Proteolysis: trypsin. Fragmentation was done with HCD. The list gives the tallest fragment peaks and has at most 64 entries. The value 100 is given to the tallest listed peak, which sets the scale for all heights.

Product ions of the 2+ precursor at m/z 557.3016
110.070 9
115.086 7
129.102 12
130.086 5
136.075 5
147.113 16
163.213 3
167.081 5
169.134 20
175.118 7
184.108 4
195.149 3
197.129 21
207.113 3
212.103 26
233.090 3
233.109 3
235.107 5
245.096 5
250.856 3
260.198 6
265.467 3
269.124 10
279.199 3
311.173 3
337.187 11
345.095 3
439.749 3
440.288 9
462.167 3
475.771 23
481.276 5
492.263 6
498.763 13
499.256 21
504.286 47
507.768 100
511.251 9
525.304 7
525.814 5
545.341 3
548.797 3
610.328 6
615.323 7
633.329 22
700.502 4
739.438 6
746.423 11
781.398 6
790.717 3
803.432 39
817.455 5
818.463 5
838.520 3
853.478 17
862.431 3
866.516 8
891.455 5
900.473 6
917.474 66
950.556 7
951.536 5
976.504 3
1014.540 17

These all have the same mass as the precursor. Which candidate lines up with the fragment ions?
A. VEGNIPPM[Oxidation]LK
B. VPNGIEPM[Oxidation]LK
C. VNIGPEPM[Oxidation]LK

B, sequence VPNGIEPM[Oxidation]LK.

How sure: secure, 99%
Peaks accounted for:
- 129.102: y(1)-H2O
- 130.086: y(1)-NH3
- 147.113: y(1)
- 169.134: a(2)
- 184.108: internal PN-CO
- 197.129: b(2)
- 212.103: internal PN
- 245.096: internal PM[Oxidation]
- 260.198: y(2)
- 269.124: internal PNG
- 311.173: b(3)
- 440.288: y(4)-CH4SO
- 475.771: y(9)-CH4SO++
- 481.276: b(5)
- 498.763: y(9)-H2O++
- 499.256: y(9)-NH3++
- 504.286: y(4)
- 507.768: y(9)++
- 511.251: internal PNGIE
- 525.304: precursor-CH4SO++
- 548.797: precursor-NH3++
- 610.328: b(6)
- 615.323: y(5)-H2O
- 633.329: y(5)
- 739.438: y(7)-CH4SO
- 746.423: y(6)
- 803.432: y(7)
- 853.478: y(8)-CH4SO
- 917.474: y(8)
- 1014.540: y(9)